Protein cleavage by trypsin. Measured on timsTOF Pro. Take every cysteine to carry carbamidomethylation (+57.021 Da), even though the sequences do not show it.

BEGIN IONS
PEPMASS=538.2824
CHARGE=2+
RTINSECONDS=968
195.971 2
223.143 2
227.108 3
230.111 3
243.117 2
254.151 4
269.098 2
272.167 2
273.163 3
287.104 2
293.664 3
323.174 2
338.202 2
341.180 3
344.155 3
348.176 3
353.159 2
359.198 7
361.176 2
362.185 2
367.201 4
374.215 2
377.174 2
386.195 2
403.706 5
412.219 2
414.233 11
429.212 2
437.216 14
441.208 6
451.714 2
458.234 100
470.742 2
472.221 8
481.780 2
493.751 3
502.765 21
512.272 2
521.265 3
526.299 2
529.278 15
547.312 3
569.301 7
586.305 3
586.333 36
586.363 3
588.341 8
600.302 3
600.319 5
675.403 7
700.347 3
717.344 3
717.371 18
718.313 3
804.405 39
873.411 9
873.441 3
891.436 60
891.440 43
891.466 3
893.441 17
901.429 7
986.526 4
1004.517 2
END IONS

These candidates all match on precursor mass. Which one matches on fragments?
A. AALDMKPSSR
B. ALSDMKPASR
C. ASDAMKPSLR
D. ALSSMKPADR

Final answer: D, ALSSMKPADR.

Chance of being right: 99%
Identified fragments:
254.151 → b3-H2O+
293.664 → y5++
341.180 → b4-H2O+
344.155 → y3-NH3+
359.198 → b4+
361.176 → y3+
412.219 → internal KPAD
437.216 → y8-H2O++
441.208 → y4-NH3+
458.234 → y4+
472.221 → b5-H2O+
493.751 → y9-H2O++
502.765 → y9++
529.278 → p-H2O++
569.301 → y5-NH3+
586.333 → y5+
600.319 → b6-H2O+
700.347 → y6-NH3+
717.371 → y6+
804.405 → y7+
873.411 → y8-H2O+
891.436 → y8+
901.429 → b9+
986.526 → y9-H2O+
1004.517 → y9+